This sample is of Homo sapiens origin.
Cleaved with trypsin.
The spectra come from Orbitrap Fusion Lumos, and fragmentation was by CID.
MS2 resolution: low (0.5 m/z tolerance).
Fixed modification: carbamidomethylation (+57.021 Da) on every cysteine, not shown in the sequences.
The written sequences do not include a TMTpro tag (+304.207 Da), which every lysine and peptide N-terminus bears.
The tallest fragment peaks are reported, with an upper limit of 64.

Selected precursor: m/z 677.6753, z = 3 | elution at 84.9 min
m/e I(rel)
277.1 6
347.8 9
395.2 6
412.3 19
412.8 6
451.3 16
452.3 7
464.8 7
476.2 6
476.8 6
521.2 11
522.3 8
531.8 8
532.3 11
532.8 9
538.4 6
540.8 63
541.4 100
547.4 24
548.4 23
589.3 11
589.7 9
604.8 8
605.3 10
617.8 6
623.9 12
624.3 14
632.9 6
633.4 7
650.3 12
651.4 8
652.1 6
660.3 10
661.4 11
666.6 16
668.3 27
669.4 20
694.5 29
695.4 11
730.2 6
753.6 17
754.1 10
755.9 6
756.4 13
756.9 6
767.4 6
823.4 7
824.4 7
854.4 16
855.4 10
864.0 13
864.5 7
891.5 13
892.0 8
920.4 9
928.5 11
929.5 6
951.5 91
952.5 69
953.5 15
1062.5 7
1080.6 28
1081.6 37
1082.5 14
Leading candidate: EIFEQPESVFNTMR [very strong, 99%]
Mods: only the fixed ones
Formula: C84[13C]7H140N20[15N]2O28S
Mass error: -3.1 ppm
Explained intensity: 47%
Bond coverage: 8 of 13
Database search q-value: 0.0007
Organism: Homo sapiens
Peak labels: b5 (951.5) | b5 isotope (952.5) | y9^2 (540.8) | b3 (694.5) | y9 (1080.6) | y5 (668.3) | b2 (547.4) | y7 (854.4) | b8-18^2 (623.9) | y5-18 (650.3) | b3 isotope (695.4) | y4 (521.2) | b7^2 (589.3) | y7 isotope (855.4) | y11-18^2 (660.3) | y9-18^2 (531.8) | y10^2 (604.8) | b4 (823.4) | y9-18 (1062.5) | y6 (767.4) | b8^2 (632.9) | b10^2 (755.9)